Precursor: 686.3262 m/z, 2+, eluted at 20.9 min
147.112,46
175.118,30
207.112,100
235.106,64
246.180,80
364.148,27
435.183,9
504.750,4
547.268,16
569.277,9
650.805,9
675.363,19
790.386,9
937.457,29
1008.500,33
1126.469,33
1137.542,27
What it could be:
1. AYEAFDKGEDVK (0.99)
Elemental formula: C61H90N14O22
Theoretical neutral mass: 1370.6354 Da
Bonds covered: 9 of 11
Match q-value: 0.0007
Precursor neutral mass: 1370.638 Da
Residues the ladder does not order: G8-D10
Fragment matches: 147.112 [y1], 207.112 [a2], 235.106 [b2], 246.180 [y2], 364.148 [b3], 435.183 [b4], 504.750 [y9++], 547.268 [y5], 569.277 [y10++], 650.805 [y11++], 675.363 [y6], 790.386 [y7], 937.457 [y8], 1008.500 [y9], 1126.469 [b10], 1137.542 [y10]

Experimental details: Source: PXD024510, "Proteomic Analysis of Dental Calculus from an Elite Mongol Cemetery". Experimental condition: organism: Homo sapiens; material: dental calculus (archaeological); extract: SP3 protein extraction, trypsin digest. Protease used: trypsin. Spectrometer: Q Exactive.